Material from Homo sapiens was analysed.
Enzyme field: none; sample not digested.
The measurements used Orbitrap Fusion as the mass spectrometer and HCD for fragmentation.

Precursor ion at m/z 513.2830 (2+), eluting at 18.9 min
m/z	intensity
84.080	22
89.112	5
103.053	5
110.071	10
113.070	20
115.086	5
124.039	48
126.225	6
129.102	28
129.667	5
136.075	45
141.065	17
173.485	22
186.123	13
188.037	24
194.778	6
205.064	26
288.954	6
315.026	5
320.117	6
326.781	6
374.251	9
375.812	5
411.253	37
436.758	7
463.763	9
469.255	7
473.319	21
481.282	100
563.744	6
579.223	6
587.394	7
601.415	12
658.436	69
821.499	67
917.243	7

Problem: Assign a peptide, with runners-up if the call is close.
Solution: GM(ox)YGKVRKA (0.99)

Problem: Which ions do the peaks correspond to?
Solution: 84.080 = Imm-K-NH3, 136.075 = Imm-Y, 141.065 = b2-CH4SO, 186.123 = internal GK, 205.064 = b2, 374.251 = y3, 411.253 = y7^2, 473.319 = y4, 481.282 = p-CH4SO^2, 601.415 = y5, 658.436 = y6, 821.499 = y7